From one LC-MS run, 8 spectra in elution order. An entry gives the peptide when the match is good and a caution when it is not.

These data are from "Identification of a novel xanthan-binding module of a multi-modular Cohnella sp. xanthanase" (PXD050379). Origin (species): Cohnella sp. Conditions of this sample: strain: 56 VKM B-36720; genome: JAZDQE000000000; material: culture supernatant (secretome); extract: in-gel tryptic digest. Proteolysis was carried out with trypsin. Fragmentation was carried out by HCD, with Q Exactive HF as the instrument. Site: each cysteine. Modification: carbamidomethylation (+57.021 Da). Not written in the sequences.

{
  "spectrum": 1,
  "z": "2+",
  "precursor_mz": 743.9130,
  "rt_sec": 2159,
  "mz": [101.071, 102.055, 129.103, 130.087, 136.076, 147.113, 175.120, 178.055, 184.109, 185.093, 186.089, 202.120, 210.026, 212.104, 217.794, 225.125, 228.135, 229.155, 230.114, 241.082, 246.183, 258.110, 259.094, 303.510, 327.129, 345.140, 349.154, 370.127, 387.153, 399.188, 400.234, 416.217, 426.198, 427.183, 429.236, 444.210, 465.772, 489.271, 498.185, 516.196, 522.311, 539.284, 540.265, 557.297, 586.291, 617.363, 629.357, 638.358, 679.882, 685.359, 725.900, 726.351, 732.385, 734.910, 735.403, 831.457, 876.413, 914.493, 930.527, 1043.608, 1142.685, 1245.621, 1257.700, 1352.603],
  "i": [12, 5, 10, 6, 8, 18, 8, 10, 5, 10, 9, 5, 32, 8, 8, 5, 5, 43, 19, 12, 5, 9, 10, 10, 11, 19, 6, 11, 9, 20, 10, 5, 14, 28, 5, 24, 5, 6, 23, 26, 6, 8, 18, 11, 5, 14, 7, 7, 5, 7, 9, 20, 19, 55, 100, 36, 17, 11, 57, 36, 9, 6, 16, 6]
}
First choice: unassigned

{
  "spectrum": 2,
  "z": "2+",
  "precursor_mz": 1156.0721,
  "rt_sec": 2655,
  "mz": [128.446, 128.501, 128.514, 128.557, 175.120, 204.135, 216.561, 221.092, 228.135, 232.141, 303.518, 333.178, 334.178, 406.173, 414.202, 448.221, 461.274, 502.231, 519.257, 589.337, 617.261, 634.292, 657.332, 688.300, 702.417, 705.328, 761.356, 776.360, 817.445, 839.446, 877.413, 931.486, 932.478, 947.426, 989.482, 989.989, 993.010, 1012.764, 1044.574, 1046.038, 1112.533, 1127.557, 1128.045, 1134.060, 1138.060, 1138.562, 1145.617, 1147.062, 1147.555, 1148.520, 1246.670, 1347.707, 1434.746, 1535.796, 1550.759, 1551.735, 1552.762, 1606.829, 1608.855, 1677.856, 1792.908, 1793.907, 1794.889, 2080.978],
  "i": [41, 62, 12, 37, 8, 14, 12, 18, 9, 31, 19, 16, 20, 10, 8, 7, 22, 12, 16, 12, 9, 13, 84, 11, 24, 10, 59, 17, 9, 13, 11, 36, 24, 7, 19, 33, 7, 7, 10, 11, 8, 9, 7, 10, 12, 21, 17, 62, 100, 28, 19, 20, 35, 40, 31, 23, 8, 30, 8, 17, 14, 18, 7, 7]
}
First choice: not identified

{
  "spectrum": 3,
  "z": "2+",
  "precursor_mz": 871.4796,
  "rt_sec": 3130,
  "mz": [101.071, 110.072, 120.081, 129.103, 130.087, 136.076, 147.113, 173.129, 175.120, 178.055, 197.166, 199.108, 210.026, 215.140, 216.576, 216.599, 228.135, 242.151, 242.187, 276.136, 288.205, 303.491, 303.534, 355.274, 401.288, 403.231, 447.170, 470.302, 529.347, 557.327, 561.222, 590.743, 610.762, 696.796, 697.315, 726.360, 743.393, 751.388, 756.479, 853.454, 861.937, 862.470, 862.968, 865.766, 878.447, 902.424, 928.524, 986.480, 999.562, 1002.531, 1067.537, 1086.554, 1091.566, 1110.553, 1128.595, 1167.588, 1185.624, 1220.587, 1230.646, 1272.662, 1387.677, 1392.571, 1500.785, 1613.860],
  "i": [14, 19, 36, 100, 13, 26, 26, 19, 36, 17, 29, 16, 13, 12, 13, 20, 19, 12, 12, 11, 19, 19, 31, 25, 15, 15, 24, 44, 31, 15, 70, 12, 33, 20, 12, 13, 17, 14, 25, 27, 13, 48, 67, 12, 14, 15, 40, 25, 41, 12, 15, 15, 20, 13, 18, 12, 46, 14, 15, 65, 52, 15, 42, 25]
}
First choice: KLLDSAQ[Deamidated]AGDNVGALLR (0.50); else KLLDSAQAGDN[Deamidated]VGALLR (0.40)
Fragment assignments, assuming the first: y1 175.12, y2 288.21, y3 401.29, y5 529.35, y12 1185.62, y13 1272.66, y14 1387.68, y15 1500.79, y16 1613.86, b2 242.19, b3 355.27, b4 470.30, b5 557.33, precursor-H2O 2+ 862.47, precursor-NH3 2+ 862.97, int. VGA 228.14, int. GAL 242.15

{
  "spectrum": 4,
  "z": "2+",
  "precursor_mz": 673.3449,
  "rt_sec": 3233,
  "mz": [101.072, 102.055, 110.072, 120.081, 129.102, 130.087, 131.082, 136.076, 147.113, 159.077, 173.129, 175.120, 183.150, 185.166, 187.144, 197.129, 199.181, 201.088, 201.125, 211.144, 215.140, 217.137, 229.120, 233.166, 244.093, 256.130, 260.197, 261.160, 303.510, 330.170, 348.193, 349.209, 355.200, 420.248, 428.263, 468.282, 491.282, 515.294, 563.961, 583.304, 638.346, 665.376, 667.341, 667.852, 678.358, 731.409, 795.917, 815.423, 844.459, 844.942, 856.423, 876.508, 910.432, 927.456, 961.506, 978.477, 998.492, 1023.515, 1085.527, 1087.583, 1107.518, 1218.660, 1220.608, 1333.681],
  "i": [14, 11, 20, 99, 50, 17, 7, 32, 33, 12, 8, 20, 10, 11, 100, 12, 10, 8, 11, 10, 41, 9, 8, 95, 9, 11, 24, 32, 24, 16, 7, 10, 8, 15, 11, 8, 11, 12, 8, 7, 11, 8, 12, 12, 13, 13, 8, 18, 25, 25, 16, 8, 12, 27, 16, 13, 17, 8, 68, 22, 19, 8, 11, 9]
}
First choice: FLSAAW[Dioxidation]FAATTK (0.90)
Modifications: dioxidation on W6
Molecular formula: C64H92N14O18
Calculated mass: 1344.6714 Da
Cleavages seen: 9 of 11
Fragment assignments: y1 147.11, y3 349.21, y4 420.25, y5 491.28, y6 638.35, y7 856.42, y8 927.46, y9 998.49, y10 1085.53, b2 261.16, b3 348.19, y1-H2O 129.10, y1-NH3 130.09, y8-NH3 910.43, a2 233.17, Imm-F 120.08

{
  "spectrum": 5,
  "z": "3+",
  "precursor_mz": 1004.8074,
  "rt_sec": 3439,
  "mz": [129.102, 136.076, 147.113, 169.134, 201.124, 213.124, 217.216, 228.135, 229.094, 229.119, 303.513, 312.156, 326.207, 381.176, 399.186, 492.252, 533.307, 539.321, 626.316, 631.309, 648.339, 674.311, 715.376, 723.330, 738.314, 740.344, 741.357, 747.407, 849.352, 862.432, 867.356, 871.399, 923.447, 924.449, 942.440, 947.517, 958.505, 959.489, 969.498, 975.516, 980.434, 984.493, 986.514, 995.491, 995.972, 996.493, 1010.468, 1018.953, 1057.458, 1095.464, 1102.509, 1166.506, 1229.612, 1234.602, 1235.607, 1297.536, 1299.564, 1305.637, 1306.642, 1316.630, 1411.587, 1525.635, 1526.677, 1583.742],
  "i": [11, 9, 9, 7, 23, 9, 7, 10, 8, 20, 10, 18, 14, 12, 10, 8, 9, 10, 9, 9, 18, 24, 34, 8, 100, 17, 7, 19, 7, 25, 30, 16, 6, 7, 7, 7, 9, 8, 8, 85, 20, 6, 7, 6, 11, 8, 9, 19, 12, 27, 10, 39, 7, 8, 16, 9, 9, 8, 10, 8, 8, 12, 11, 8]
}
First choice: DIVDKYQIPIDSINTMADLEPW[Dioxidation]M[Oxidation]EK (0.35)
Fragment assignments: y1 147.11, y5 738.31, y6 867.36, y7 980.43, y8 1095.46, y9 1166.51, y10 1297.54, b2 229.12, b7 862.43, b8 975.52, b17 2+ 959.49, y1-H2O 129.10, y5-CH4SO 674.31, y6-H2O 849.35, y9-CH4SO 1102.51, a2 201.12, a8 947.52, int. IN 228.14, int. KYQI 533.31, Imm-Y 136.08

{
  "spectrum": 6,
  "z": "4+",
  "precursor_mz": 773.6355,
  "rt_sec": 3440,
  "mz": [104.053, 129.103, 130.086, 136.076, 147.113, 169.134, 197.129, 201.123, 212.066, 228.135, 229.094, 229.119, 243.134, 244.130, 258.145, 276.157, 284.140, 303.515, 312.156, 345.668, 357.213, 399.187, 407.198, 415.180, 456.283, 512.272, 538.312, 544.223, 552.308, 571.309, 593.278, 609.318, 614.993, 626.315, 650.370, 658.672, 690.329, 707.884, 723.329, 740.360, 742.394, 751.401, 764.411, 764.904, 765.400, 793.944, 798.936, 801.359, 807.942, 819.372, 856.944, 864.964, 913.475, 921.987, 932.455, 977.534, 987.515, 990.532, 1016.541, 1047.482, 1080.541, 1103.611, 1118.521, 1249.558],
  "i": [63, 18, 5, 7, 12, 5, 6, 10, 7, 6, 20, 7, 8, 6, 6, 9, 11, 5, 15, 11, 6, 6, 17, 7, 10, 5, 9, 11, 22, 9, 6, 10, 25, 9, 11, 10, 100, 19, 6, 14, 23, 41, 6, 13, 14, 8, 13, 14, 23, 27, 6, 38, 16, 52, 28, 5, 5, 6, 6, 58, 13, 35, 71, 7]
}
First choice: KDIVDKYQIP[Oxidation]IDSIN[Ammonia-loss]TMADLEPWMEK (0.50); else KDIVDKYQIPIDSIN[Ammonia-loss]TM[Oxidation]ADLEPWMEK (0.20)
Fragment assignments, assuming the first: y1 147.11, y2 276.16, y3 407.20, y4 593.28, y5 690.33, y5 2+ 345.67, y6 819.37, y7 932.46, y8 1047.48, y9 1118.52, y10 1249.56, b2 244.13, b3 357.21, b4 456.28, b5 571.31, b8 990.53, b9 1103.61, b9 2+ 552.31, b16 2+ 921.99, b16 3+ 614.99, b17 3+ 658.67, b19 2+ 1080.54, y1-H2O 129.10, y1-NH3 130.09, y2-H2O 258.15, y6-H2O 801.36, b16-NH3 2+ 913.48, int. SI 201.12, int. DI 229.12, int. LE 243.13, int. PW 284.14, int. IN[Ammonia-loss]T 312.16, int. SIN[Ammonia-loss]T 399.19, int. PWM 415.18, int. EPWM 544.22, Imm-M 104.05, Imm-Y 136.08

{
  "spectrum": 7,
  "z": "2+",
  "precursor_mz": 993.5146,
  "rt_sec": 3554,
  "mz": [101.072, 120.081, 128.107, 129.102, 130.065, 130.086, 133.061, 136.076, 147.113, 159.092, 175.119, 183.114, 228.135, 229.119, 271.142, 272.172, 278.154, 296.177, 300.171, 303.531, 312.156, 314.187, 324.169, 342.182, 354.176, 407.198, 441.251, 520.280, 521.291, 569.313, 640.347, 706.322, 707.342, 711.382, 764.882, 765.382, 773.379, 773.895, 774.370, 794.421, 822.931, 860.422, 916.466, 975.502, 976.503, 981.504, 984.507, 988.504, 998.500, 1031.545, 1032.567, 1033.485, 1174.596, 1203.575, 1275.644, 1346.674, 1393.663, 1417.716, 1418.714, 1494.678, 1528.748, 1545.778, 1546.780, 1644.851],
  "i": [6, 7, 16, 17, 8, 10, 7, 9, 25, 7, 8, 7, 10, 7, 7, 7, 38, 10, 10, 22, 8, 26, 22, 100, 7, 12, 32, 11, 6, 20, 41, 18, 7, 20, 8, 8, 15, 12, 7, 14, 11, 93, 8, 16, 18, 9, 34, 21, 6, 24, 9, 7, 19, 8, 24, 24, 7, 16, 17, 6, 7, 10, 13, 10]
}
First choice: [Acetyl]-IWVQAATWKPGADIEMK (0.90)
Modifications: acetylation on the N-terminus
Molecular formula: C92H140N22O25S
Calculated mass: 1985.0081 Da
Cleavages seen: 12 of 16
Fragment assignments: y1 147.11, y2 278.15, y3 407.20, y4 520.28, y8 860.42, y9 988.50, y10 1174.60, y11 1275.64, y12 1346.67, y13 1417.72, y14 1545.78, y15 1644.85, y15 2+ 822.93, b2 342.18, b3 441.25, b4 569.31, b5 640.35, b6 711.38, b8 998.50, y1-H2O 129.10, y1-NH3 130.09, y14-NH3 1528.75, y14-NH3 2+ 764.88, b2-H2O 324.17, b7-H2O 794.42, a1 128.11, a2 314.19, precursor-H2O 2+ 984.51, int. VQ 228.14, int. DI 229.12, int. QAA 271.14, Imm-Q 101.07, Imm-W 159.09, y14-NH3 2+ isotope 765.38, y13 isotope 1418.71, y14 isotope 1546.78

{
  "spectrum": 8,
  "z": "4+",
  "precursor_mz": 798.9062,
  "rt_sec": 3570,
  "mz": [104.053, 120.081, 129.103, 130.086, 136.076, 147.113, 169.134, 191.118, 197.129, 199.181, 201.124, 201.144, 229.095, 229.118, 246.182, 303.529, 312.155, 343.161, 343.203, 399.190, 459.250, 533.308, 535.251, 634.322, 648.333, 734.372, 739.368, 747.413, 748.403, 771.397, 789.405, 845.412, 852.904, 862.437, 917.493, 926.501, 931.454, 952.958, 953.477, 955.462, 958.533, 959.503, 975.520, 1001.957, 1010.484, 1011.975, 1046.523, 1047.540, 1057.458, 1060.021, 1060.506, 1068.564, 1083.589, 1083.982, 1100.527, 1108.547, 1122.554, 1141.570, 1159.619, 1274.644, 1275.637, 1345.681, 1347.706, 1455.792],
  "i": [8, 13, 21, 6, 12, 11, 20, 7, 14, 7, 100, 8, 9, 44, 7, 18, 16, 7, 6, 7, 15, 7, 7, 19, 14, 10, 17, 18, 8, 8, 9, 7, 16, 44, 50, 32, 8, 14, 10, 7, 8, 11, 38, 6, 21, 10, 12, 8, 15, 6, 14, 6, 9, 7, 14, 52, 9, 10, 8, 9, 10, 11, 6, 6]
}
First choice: DIVDKYQIPIDSIN[Deamidated]TMADLEPWMEKVK (0.45); else DIVDKYQIPIDSINTMADLEPWMEKVK at M+1 (0.45)
Fragment assignments, assuming the first: y1 147.11, y2 246.18, y7 917.49, y7 2+ 459.25, y8 1046.52, y9 1159.62, y10 1274.64, y11 1345.68, b2 229.12, b6 734.37, b7 862.44, b8 975.52, y1-H2O 129.10, y1-NH3 130.09, y19-H2O 2+ 1100.53, b7-NH3 845.41, a2 201.12, int. KYQI 533.31, int. DKYQ 535.25, Imm-M 104.05, Imm-Y 136.08, y10 isotope 1275.64